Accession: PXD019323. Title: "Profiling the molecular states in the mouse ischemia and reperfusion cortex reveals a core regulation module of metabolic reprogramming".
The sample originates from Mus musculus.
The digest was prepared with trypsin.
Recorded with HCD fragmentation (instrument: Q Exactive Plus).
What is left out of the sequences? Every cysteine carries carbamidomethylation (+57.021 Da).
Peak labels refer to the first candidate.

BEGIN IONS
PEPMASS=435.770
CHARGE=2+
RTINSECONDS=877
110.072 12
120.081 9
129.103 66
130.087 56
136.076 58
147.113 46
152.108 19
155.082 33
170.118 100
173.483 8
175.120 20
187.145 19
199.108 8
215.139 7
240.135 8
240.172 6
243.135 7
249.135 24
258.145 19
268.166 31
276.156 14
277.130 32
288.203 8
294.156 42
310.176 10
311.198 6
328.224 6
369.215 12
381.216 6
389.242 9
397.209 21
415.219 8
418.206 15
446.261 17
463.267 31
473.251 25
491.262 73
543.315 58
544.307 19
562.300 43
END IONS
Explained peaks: 129.103 is y1-H2O; 130.087 is y1-NH3; 147.113 is y1; 258.145 is y2-H2O; 268.166 is internal-PGL; 276.156 is y2; 311.198 is b2-NH3; 328.224 is b2; 369.215 is internal-K(+86.04)PG; 389.242 is y3; 397.209 is internal-PGLE; 446.261 is y4; 543.315 is y5
Peptide call: LK(+86.04)PGLEK (0.90)
Formula: C40H71N9O12 | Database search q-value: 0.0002 | Precursor neutral mass: 869.525 Da | Order not fixed by the main ion series: L1-K2